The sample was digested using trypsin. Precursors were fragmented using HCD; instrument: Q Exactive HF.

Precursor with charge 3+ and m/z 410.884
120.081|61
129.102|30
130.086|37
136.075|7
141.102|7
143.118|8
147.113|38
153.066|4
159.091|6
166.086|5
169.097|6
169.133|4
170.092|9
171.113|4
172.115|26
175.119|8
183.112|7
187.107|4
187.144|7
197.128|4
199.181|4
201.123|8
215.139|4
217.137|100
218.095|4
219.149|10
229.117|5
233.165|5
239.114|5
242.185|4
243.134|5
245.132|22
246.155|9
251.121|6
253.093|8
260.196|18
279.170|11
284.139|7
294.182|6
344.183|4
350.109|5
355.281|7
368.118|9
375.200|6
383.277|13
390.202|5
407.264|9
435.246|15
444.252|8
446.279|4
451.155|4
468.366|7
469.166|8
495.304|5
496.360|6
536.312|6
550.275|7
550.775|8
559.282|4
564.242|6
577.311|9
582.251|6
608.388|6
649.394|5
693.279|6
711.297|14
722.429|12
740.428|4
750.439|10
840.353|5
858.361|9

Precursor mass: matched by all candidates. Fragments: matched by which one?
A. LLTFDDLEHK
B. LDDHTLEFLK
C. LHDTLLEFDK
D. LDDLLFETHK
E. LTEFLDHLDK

The peptide is LDDHTLEFLK (B).

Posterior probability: 0.99
Fragment assignments: imm(F) 120.081, y1-H2O 129.102, y1-NH3 130.086, y1 147.113, a2 201.123, b2 229.117, y2-H2O 242.185, y2 260.196, int TLE 344.183, int DDH 368.118, int LEF 390.202, y3 407.264, y7-H2O^2 435.246, y7^2 444.252, int DDHT 469.166, y4 536.312, y9-H2O^2 550.275, y9-NH3^2 550.775, y9^2 559.282, b5-H2O 564.242, b5 582.251, y5 649.394, y6 750.439